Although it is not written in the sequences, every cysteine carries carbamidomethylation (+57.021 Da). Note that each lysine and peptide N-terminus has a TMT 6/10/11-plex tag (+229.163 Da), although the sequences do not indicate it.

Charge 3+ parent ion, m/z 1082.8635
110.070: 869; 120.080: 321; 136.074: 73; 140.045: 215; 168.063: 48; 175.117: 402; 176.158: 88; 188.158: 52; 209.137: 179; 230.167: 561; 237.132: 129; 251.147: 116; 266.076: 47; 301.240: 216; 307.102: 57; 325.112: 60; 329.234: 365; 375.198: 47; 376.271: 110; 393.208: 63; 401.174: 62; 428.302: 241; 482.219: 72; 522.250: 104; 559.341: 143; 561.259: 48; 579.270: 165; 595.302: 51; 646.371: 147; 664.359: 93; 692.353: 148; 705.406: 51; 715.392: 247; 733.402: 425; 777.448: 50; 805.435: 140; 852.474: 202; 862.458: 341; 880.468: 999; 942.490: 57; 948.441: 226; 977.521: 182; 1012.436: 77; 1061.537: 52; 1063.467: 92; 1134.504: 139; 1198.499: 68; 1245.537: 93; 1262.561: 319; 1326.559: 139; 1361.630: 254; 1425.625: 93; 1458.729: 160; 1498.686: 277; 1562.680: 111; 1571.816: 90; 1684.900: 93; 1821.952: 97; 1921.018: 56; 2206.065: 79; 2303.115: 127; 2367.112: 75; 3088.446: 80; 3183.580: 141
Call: VVMSSFPPPTEGLLHVQADTQAFM[Oxidation]QDR (0.90)
PTMs: oxidation on M24 | Formula: C140[13C]4H225N36[15N]O44S2 | Theoretical neutral mass: 3245.6052 Da | Precursor mass error: -11.2 ppm | Intensity explained: 84% | Backbone bonds with an ion: 15 of 26 | Source protein: Methylosome subunit pICln (NEMVEDRAFT_v1g240068, A7RR20) | Protein positions: 2-28 | Taxon: Nematostella vectensis | Order taken from the database: P8-G12, A18-D19, T20-D26
Fragment matches:
b6: 880.47
H immonium: 110.07
whole tag: 230.17
b5: 733.40
y1: 175.12
b1: 329.23
b6-H2O: 862.46
F immonium: 120.08
y11-CH4SO: 1262.56
y13-CH4SO: 1498.69
y12-CH4SO: 1361.63
b5-H2O: 715.39
b2: 428.30
y8-CH4SO: 948.44
a1: 301.24
a6: 852.47
b7: 977.52
internal HV-CO: 209.14
internal PPPTEG: 579.27
b12: 1458.73
b4: 646.37
b3: 559.34
y11: 1326.56
y10-CH4SO: 1134.50
internal HV: 237.13
y21-CH4SO: 2303.12
internal LH: 251.15
y13: 1562.68
internal PPPTE: 522.25
b15: 1821.95
y12: 1425.63
b14: 1684.90
y9-CH4SO: 1063.47
b13: 1571.82
y20-CH4SO: 2206.07
y8: 1012.44
y21: 2367.11
internal PPTEG: 482.22
y10: 1198.50
internal PPPT: 393.21
y3-NH3: 401.17
b16: 1921.02
a5: 705.41
internal PPTEGL: 595.30

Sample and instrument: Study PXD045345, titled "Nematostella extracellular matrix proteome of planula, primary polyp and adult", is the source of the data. Sample from Nematostella vectensis. Recorded for this sample: material: decellularized mesoglea (extracellular matrix). Enzymatic digestion was performed using trypsin. Tandem mass spectra were obtained on Q Exactive.